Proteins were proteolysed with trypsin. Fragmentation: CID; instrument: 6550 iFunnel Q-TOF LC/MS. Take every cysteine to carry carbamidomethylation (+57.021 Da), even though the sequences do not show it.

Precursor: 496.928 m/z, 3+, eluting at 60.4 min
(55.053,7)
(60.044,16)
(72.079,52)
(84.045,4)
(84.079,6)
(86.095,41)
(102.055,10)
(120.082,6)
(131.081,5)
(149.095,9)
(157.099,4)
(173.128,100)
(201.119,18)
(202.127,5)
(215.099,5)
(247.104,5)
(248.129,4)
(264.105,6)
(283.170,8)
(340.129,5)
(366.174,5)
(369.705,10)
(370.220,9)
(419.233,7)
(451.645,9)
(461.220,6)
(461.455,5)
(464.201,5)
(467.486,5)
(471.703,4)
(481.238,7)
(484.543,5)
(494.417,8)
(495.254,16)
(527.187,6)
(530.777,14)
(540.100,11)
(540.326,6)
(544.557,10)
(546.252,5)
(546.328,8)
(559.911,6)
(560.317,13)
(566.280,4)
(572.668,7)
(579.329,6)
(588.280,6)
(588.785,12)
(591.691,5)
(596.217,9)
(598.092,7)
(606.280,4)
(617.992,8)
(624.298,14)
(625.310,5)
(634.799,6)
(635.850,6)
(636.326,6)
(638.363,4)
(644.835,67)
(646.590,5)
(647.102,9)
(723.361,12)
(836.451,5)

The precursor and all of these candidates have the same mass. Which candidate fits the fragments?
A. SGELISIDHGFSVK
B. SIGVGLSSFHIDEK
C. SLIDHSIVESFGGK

Final answer: C, SLIDHSIVESFGGK.

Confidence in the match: secure
Identified fragments: a1 (60.044) | imm(V) (72.079) | imm(E-18) (84.045) | imm(L/I) (86.095) | imm(E) (102.055) | imm(F) (120.082) | y3(2+) (131.081) | a2 (173.128) | b2 (201.119) | y5(2+) (248.129) | int(IDH) (366.174) | y5 (495.254) | y10(2+) (530.777) | b5 (566.280) | y11(2+) (588.280) | y6-18 (606.280) | y6 (624.298) | y12-17(2+) (636.326) | y12(2+) (644.835) | y7 (723.361) | y8 (836.451)